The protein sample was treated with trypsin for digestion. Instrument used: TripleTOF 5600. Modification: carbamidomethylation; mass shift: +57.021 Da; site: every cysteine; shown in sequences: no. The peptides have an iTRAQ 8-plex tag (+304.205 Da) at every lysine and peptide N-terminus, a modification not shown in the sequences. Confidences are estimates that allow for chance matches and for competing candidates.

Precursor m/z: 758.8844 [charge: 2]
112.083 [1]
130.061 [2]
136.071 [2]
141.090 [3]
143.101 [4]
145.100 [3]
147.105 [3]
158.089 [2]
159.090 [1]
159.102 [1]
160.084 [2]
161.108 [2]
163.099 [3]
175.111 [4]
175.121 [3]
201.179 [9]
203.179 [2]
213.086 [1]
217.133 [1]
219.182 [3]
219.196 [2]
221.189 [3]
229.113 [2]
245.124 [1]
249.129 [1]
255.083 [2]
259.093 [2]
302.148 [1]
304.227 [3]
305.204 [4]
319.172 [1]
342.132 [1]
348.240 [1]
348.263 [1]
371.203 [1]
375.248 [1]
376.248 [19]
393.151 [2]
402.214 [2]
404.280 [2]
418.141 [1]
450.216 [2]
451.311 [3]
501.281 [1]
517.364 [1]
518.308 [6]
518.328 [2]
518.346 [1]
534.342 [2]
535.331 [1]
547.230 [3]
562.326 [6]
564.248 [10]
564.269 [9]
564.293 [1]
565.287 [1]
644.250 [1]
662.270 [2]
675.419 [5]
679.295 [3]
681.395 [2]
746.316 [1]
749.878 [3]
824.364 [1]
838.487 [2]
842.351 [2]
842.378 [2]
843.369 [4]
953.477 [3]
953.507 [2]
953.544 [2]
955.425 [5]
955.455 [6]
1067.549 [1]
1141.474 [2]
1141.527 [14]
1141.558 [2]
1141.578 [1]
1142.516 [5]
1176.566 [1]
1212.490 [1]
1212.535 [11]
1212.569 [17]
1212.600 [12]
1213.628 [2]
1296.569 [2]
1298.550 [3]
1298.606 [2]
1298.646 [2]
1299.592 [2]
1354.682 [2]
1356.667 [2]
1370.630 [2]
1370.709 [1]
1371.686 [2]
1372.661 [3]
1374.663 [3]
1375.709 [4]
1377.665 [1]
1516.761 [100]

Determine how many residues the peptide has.
It contains 10 residues.

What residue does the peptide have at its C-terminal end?
R, arginine.

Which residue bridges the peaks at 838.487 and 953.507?
The peaks are 115.020 apart, matching aspartate (D) with residue mass 115.027.

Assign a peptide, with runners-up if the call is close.
* AWLYDNMGSR (99%)

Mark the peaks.
| m/z | ion |
|---|---|
| 1516.761 | p |
| 376.248 | b1 |
| 1141.527 | y9 |
| 564.248 | y5 |
| 562.326 | b2 |
| 955.425 | y8 |
| 675.419 | b3 |
| 679.295 | y6 |
| 175.121 | y1 |
| 749.878 | p-H2O²⁺ |
| 547.230 | y5-NH3 |
| 450.216 | y4 |
| 842.351 | y7 |
| 953.507 | b5 |
| 662.270 | y6-NH3 |
| 838.487 | b4 |
| 534.342 | a2 |
| 159.090 | immonium W |
| 302.148 | y3-NH3 |
| 245.124 | y2-NH3 |
| 319.172 | y3 |
| 348.263 | a1 |
| 418.141 | int(DNMG) |
| 1067.549 | b6 |

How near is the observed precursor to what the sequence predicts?
The calculated value is m/z 758.8796, and the resulting error is +6.3 ppm.